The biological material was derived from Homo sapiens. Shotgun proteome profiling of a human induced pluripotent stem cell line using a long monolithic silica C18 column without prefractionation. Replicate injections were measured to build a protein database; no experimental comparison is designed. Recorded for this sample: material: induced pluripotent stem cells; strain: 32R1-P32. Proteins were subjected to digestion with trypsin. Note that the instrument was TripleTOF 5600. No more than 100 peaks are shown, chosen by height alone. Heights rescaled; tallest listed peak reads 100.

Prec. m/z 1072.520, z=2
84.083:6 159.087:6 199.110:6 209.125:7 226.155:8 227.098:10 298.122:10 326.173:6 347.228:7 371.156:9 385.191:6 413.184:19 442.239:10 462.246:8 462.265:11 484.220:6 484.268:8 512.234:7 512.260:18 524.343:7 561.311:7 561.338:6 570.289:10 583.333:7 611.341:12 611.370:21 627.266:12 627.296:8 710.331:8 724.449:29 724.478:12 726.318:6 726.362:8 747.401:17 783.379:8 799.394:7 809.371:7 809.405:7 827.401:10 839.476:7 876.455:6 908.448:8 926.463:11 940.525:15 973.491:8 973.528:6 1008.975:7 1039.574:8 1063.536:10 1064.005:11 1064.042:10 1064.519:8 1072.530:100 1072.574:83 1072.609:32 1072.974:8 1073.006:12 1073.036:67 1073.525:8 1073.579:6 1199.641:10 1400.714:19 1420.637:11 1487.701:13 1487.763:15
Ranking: {"KPTDGASSSNC[Carbamidomethyl]VTDISHLVR": "99%"}
Mods: carbamidomethylation on C11 | Calculated mass: 2143.0328 Da | Protein match: Nuclear autoantigenic sperm protein (NASP, P49321) | Position in protein: 698-717 | Protein's organism: Homo sapiens | Precursor neutral mass: 2143.025 Da | Residues the ladder does not order: K1-P2, T3-D4, G5-A6, S9-N10, S16-R20
Ion assignments: b2-NH3 (209.125); b2 (226.155); internal-PTDG (371.156); b4 (442.239); b6 (570.289); y5 (611.370); y6 (724.449); y7 (839.476); y8 (940.525); y9 (1039.574); prec-H2O^2 (1063.536); prec-NH3^2 (1064.005); prec-H2O^2+i (1064.042); prec^2 (1072.530); y10 (1199.641); y12 (1400.714); y13 (1487.701)